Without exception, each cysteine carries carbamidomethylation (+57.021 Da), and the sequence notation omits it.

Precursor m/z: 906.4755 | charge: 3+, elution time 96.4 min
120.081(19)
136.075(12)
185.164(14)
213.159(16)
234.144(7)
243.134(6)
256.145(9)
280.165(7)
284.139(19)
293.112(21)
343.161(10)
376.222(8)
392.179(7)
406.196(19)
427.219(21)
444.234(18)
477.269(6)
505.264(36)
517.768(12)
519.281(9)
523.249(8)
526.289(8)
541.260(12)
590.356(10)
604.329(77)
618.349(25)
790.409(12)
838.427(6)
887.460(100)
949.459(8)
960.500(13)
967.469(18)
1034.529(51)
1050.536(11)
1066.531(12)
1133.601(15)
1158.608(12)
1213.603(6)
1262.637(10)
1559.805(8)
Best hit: LVYELPTGSPTPSLEVFPWPSSVSK
ID confidence: firm
Not ruled out: n/a
Modified residues: none
Share of listed intensity explained: 89%
Bonds covered: 13 of 24
Protein match: Phthiocerol/phthiodiolone dimycocerosyl transferase C-terminal domain-containing protein (AXG93_1080s1000, A0A176W3S9)
Protein positions: 67-91
Taxon: Marchantia polymorpha
Observed mass: 2716.405 Da
Interpreted peaks:
120.081	imm(F)
136.075	imm(Y)
185.164	a2
213.159	b2
234.144	y2
243.134	internal EL
256.145	internal PW-CO
284.139	internal PW
293.112	internal YE
343.161	internal PTGS
376.222	b3
392.179	internal VYE
406.196	internal YEL
427.219	internal PSLE
444.234	y8²⁺
477.269	a4
505.264	b4
517.768	y9²⁺
526.289	internal PSLEV
541.260	internal PTGSPT
590.356	a5
604.329	y6
618.349	b5
790.409	y7
887.460	y8
960.500	b9
1034.529	y9
1050.536	y20²⁺
1133.601	y10
1158.608	b11
1262.637	y11
1559.805	y14

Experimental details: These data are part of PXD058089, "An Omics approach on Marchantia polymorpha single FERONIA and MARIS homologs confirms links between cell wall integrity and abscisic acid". The sample was prepared from Marchantia polymorpha. Digested with trypsin. Peptides were fragmented with HCD and the spectra were recorded on Q Exactive Plus.